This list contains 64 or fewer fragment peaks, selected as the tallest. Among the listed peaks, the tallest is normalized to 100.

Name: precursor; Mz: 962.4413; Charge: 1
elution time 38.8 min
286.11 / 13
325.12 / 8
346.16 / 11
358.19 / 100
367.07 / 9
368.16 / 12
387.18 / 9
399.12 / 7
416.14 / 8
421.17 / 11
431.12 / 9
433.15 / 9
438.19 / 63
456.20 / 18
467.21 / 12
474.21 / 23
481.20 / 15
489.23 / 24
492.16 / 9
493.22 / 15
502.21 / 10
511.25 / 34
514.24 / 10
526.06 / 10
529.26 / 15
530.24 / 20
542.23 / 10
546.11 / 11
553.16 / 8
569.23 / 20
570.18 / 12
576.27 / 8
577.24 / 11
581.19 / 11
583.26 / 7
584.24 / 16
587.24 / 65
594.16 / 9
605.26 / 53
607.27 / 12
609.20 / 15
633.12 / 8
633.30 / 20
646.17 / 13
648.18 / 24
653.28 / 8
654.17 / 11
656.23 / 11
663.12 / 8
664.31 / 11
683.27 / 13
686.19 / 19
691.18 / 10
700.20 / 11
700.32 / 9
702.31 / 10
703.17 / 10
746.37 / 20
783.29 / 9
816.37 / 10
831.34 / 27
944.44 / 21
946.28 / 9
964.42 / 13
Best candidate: SELGSMPEL (confidence 0.99)
Mods: none | Calculated mass: 961.4426 Da | Precursor error: -9.0 ppm | Bond coverage: 7 of 8 | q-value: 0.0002 | Protein match: Leucine--tRNA ligase, cytoplasmic (LARS1, Q9P2J5)
Explained peaks:
358.19,y3
387.18,b4
456.20,b5-H2O
474.21,b5
489.23,y4
576.27,y5
587.24,b6-H2O
605.26,b6
633.30,y6
702.31,b7
746.37,y7
831.34,b8
944.44,precursor-H2O

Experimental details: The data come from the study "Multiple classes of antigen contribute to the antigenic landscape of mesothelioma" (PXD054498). The material is from Homo sapiens. Protease treatment was omitted before the peptides were measured. Which instrument? Bruker Daltonics timsTOF series.